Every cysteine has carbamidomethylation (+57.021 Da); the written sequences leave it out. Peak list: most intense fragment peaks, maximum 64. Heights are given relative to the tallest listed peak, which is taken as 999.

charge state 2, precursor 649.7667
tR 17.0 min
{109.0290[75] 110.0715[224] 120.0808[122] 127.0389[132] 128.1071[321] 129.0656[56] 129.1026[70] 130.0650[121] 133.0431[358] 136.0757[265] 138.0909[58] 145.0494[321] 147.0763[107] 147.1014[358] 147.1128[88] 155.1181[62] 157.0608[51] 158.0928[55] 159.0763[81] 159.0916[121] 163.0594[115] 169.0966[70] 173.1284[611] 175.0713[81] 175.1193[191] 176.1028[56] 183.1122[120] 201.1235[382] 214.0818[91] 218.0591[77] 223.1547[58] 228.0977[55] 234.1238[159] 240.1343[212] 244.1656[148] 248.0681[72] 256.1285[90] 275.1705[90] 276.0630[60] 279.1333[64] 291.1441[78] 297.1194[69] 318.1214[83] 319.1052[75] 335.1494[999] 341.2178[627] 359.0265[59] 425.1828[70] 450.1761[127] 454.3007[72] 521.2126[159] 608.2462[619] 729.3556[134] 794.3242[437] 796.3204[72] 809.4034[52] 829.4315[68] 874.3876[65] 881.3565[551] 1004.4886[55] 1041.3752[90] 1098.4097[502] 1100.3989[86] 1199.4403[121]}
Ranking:
1. VTGCSWSADCR - 0.99
Theoretical neutral mass: 1297.5180 Da
Intensity explained: 53%
Cleavages seen: 8 of 10
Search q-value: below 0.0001
From protein: Ion transport domain-containing protein (CHLRE_10g434600v5, A0A2K3DA34)
Protein positions: 951-961
Organism: Chlamydomonas reinhardtii
Fragment matches: {"imm. C(cam)": 133.0431, "y1-NH3": 158.0928, "internal TG": 159.0763, "imm. W": 159.0916, "a2": 173.1284, "y1": 175.1193, "b2-H2O": 183.1122, "b2": 201.1235, "internal GC": 218.0591, "b3-H2O": 240.1343, "internal CS": 248.0681, "internal DC": 276.0630, "y2-NH3": 318.1214, "internal TGC": 319.1052, "y2": 335.1494, "y3": 450.1761, "y4": 521.2126, "y5": 608.2462, "y6": 794.3242, "y7": 881.3565, "y9": 1098.4097}

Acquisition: Taxonomy: Chlamydomonas reinhardtii. Sample details: strain: 21gr (CC-1690, mt+); genotype: wild type; material: cilia. Cleaved with trypsin. MS instrument: Q Exactive HF | fragmentation: HCD.